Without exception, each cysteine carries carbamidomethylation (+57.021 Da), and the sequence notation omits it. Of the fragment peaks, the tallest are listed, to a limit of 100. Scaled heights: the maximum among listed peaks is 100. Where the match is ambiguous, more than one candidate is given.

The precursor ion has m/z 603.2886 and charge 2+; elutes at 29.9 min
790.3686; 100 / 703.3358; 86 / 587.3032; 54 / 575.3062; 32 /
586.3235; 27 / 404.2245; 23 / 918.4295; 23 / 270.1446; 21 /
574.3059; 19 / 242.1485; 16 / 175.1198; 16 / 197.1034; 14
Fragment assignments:
* 175.1198 = y1
* 242.1485 = internal LQ
* 270.1446 = b3-H2O
* 404.2245 = y4
* 703.3358 = y7
* 790.3686 = y8
* 918.4295 = y9
Interpretation: SSLQSPSDASAR - 90%
Modified residues: none | Chemical formula: C47H80N16O21 | Monoisotopic mass: 1204.5684 Da | Bond coverage: 5 of 11 | Protein match: Probable transporter (PA0352, Q9I6E1) | Organism: Pseudomonas aeruginosa | Residues whose order the peaks leave open: S1-L3, P6-D8, A9-A11

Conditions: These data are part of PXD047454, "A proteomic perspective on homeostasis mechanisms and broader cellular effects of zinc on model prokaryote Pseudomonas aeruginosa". The specimen is from Pseudomonas aeruginosa PAO1. Sample details: material: cells; medium: M9 minimal medium; time: 16 h (mid-log phase). Digestion of the proteins employed trypsin. The instrument in this experiment was Q Exactive.